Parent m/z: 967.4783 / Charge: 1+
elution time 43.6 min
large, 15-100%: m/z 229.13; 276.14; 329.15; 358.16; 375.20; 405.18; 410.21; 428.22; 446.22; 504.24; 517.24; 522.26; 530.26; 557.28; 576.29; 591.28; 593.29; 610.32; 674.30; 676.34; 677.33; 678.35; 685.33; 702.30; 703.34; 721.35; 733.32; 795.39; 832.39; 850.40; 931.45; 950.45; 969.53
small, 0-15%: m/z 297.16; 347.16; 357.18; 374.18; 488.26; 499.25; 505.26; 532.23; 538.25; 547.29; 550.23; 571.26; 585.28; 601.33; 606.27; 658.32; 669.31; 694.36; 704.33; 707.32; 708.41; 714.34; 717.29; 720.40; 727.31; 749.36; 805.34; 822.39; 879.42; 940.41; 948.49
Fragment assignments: 522.26 -> y4, 795.39 -> y7, 347.16 -> b4, 446.22 -> b5, 593.29 -> b6, 721.35 -> b7, 850.40 -> b8, 357.18 -> y3-H2O, 504.24 -> y4-H2O, 879.42 -> y8-NH3, 329.15 -> b4-H2O, 428.22 -> b5-H2O, 703.34 -> b7-H2O, 704.33 -> b7-NH3, 832.39 -> b8-H2O, 950.45 -> precursor-NH3, 375.20 -> internal VFQ, 405.18 -> internal FQE
Potential peptides:
#1 ATSSVFQEV - confident
PTMs: none | Precursor error: +5.4 ppm | Share of listed intensity explained: 39% | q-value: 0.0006 | Species: Homo sapiens | Residues the ladder does not order: A1-T2

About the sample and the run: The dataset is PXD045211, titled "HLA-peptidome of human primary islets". Sample species: Homo sapiens. Sample details: material: pancreatic islets; clinical group: non-diabetic donor; treatment: none (untreated); extract: HLA class I-bound peptides (W6/32 immunoprecipitation). Note that the peptides were measured with no protease digestion. Data acquired on timsTOF SCP.